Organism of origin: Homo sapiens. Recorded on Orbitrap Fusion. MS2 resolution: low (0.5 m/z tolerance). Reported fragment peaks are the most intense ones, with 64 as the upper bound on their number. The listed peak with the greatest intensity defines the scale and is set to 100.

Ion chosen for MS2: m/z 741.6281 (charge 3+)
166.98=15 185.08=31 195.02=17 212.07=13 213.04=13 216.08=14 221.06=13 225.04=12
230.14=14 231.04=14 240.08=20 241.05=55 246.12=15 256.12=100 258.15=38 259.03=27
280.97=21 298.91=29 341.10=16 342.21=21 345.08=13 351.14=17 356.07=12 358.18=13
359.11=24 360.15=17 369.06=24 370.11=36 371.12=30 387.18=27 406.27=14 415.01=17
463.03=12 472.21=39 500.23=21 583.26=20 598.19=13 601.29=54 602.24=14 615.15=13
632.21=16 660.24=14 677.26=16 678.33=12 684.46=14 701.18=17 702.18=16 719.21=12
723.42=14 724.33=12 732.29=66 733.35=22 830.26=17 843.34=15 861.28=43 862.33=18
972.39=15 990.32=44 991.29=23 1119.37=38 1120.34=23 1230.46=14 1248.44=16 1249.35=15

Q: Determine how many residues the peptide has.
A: Length: 18 residues.

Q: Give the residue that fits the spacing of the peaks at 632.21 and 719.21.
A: That is a gap of 87.00, so it matches serine (S) (residue mass 87.03).

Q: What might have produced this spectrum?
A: QEEMNSQQEEEEMETDAR[+10.0083]
Confidence: 0.99

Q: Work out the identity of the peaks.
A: 185.08 = y1+; 230.14 = a2+; 240.08 = b2-H2O+; 241.05 = b2-NH3+; 256.12 = y2+; 258.15 = b2+; 359.11 = a3+; 369.06 = b3-H2O+; 370.11 = b3-NH3+; 371.12 = y3+; 387.18 = b3+; 472.21 = y4+; 500.23 = b4-H2O+; 583.26 = y5-H2O+; 601.29 = y5+; 602.24 = y5+ 13C; 615.15 = b5-NH3+; 632.21 = b5+; 701.18 = b6-H2O+; 719.21 = b6+; 732.29 = y6+; 733.35 = y6+ 13C; 830.26 = b7-NH3+; 843.34 = y7-H2O+; 861.28 = y7+; 862.33 = y7+ 13C; 972.39 = y8-H2O+; 990.32 = y8+; 991.29 = y8+ 13C; 1119.37 = y9+; 1120.34 = y9+ 13C; 1230.46 = y10-H2O+; 1248.44 = y10+; 1249.35 = y10+ 13C

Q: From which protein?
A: Splicing factor 3B subunit 2 (SF3B2, Q13435), residues 284 to 301.

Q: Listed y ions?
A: y1, y2, y3, y4, y5, y6, y7, y8, y9 and y10.

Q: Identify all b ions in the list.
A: b2, b3, b5 and b6.

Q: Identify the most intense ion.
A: m/z 256.12 represents y2+, namely the last 2 residues (AR), charge 1+.